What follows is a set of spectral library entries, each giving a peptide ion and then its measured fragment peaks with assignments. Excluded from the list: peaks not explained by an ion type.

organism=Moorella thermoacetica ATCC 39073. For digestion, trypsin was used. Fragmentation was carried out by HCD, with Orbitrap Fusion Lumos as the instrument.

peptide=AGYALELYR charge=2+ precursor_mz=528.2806
(129.066,4.6) [b2]
(136.076,100.0) [immonium Y]
(175.119,16.6) [y1]
(292.129,33.5) [b3]
(321.157,4.2) [y2-NH3]
(335.173,6.4) [a4]
(338.182,9.7) [y2]
(363.166,11.5) [b4]
(451.267,23.2) [y3]
(580.310,55.6) [y4]
(693.394,92.1) [y5]
(764.430,94.5) [y6]
(927.497,12.6) [y7]
(984.517,14.8) [y8]
Confidence: 0.99

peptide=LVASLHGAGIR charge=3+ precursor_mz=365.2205
(110.072,41.8) [immonium H]
(158.093,24.8) [y1-NH3]
(175.119,83.6) [y1]
(185.165,56.9) [a2]
(213.160,17.8) [b2]
(242.151,16.2) [AGI internal]
(271.176,10.4) [y2-NH3]
(305.675,79.9) [y6(2+)]
(362.218,8.0) [y7(2+)]
(405.734,9.2) [y8(2+)]
(416.261,10.7) [y4]
(441.250,15.6) [y9(2+)]
(473.283,100.0) [y5]
(610.343,53.8) [y6]
(723.427,8.2) [y7]
(810.461,12.6) [y8]
Confidence: 0.98

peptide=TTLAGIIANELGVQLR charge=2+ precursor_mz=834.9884
(175.120,72.8) [y1]
(185.091,19.0) [b2-H2O]
(242.150,36.4) [LAG internal]
(298.177,43.5) [b3-H2O]
(299.173,19.5) [IAN internal]
(416.261,19.7) [y3]
(572.361,20.3) [y5]
(685.440,28.1) [y6]
(814.479,18.1) [y7]
(928.526,31.8) [y8]
(999.562,88.6) [y9]
(1112.645,100.0) [y10]
(1225.728,22.1) [y11]
(1282.750,51.1) [y12]
Confidence: 0.99